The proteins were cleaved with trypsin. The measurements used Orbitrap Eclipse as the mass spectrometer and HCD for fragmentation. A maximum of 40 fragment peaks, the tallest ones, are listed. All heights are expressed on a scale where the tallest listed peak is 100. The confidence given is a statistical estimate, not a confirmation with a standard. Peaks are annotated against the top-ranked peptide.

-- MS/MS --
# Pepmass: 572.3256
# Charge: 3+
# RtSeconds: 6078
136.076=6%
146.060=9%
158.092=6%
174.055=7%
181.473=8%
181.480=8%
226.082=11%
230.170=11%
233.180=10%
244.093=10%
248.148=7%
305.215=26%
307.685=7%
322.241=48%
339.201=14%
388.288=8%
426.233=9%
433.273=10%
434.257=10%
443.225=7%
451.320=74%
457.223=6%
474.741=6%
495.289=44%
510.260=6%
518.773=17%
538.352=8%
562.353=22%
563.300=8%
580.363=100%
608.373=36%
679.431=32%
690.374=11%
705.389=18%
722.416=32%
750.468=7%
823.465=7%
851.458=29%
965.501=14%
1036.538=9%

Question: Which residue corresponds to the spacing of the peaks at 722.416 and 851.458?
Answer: For a gap of 129.042, the match is glutamate (E), with residue mass 129.043.

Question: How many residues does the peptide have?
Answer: Peptide length = 9 residues.

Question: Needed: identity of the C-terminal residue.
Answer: Lysine, i.e. K.

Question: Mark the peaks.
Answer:
226.082: int(NE-H2O)
244.093: int(NE)
305.215: intact tag
451.320: y1
495.289: b1
562.353: y2-H2O
580.363: y2
608.373: b2
679.431: y3
705.389: b3-NH3
722.416: b3
750.468: y4
823.465: a4
851.458: b4
965.501: b5
1036.538: b6

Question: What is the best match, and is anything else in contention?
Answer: [+304.2071]-W[+3.9949]LNENAVEK[+304.2071]
Match confidence: 90%
Could also be: -

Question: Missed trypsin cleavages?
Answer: It has none.